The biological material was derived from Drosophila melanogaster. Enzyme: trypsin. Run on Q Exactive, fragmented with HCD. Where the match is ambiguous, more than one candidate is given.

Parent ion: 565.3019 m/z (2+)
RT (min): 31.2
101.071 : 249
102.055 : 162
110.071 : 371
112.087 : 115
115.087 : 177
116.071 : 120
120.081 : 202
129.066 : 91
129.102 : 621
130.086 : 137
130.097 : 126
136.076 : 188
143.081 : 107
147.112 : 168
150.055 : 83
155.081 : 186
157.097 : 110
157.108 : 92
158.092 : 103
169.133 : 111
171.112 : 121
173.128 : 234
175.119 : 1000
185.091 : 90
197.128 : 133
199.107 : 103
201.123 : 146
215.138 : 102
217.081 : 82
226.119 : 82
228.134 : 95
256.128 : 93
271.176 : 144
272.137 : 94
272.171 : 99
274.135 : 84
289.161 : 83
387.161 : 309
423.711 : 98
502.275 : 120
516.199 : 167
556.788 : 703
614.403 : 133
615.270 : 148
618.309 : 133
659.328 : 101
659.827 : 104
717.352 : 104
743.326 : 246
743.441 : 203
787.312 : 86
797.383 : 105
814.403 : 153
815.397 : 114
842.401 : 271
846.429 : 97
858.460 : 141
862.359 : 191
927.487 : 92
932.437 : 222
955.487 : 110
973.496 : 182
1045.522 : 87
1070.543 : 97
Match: RDDEVQVIR [very high]
Formula: C46H80N16O17
Calculated mass: 1128.5887 Da
Mass error: +0.5 ppm
Cleavages seen: 8 of 8
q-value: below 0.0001
Assignments: 175.119 [y1], 614.403 [y5], 743.441 [y6], 858.460 [y7], 973.496 [y8], 272.137 [b2], 387.161 [b3], 516.199 [b4], 615.270 [b5], 743.326 [b6], 842.401 [b7], 955.487 [b8], 157.108 [y1-H2O], 158.092 [y1-NH3], 271.176 [y2-NH3], 814.403 [a7], 927.487 [a8], 556.788 [parent-NH3++], 101.071 [imm(Q)], 102.055 [imm(E)], 112.087 [imm(R-NH3)]